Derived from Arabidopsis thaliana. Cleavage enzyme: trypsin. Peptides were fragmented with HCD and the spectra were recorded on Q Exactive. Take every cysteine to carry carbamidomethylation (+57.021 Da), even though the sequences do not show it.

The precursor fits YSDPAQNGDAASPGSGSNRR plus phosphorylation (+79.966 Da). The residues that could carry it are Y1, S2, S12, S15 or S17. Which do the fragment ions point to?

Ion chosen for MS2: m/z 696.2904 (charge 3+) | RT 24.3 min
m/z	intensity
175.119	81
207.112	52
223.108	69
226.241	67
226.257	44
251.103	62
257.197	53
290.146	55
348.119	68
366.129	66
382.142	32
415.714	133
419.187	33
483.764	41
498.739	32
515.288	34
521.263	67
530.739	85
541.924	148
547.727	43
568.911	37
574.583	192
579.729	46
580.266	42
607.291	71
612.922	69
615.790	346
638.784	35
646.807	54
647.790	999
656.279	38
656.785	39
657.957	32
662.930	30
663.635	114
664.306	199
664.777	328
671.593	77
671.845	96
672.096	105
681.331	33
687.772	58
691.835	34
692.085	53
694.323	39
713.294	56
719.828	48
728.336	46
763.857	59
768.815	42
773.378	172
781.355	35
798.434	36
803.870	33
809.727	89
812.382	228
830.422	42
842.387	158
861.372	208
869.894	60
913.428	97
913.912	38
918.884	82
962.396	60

The residue carrying it is S12: YSDPAQNGDAAS(+79.97)PGSGSNRR. What is seen for y(8)++ at 415.714 and y(8)+ at 830.422 fits S12 and does not fit S15. A fit to y(8)++ at 415.714 and y(8)+ at 830.422 is obtained with S12 and not with S17. Ion evidence (b(3)+ at 366.129, y(17)++ at 861.372 and y(18)++ at 918.884) fits S12, not S2.

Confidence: 99%
Peak labels:
y(17)-H3PO4++	812.382
y(17)++	861.372
y(14)-H3PO4++	664.306
y(17)+++	574.583
y(8)++	415.714
prec-H3PO4+++	663.635
y(18)++	918.884
y(1)+	175.119
y(13)-H3PO4++	607.291
a(2)+	223.108
y(18)+++	612.922
b(3)-H2O+	348.119
y(11)-H3PO4++	521.263
b(3)+	366.129
b(2)+	251.103
y(18)-H3PO4++	869.894
y(19)++	962.396
y(16)-H3PO4++	763.857
y(14)++	713.294
y(15)-H3PO4++	728.336
y(8)+	830.422
y(15)-NH3++	768.815
y(13)++ iso1	656.785
y(13)++	656.279